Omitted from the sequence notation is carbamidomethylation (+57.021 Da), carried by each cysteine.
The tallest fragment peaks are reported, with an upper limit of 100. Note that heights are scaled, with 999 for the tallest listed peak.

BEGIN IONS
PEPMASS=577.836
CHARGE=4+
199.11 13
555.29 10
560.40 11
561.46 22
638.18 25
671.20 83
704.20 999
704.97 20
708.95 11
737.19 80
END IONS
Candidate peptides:
- VVVVDDEK[+8.0142]PIADILEFNLK[+8.0142]K[+8.0142]	85%
Mods: a heavy SILAC label on K8, a heavy SILAC label on K19 and a heavy SILAC label on K20 | Elemental formula: C87[13C]18H174N18[15N]6O32 | Share of listed intensity explained: 96% | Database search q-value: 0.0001 | Species: Staphylococcus aureus | Residues the ladder does not order: E7-K20
Interpreted peaks:
ion	m/z
b2	199.11
y14³⁺	561.46
y16³⁺	638.18
y17³⁺	671.20
y18³⁺	704.20
y19³⁺	737.19

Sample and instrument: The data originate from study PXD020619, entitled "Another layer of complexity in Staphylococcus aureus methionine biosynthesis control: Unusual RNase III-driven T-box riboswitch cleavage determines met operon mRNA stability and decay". The sample is from Staphylococcus aureus subsp. aureus str. Newman. The sample: strain: Newman; material: cells; medium: chemically defined medium without methionine; treatment: methionine addition after methionine deprivation; dose: 10 mM methionine. Peptides were generated by digestion with trypsin. MS2 resolution: low (0.5 m/z tolerance).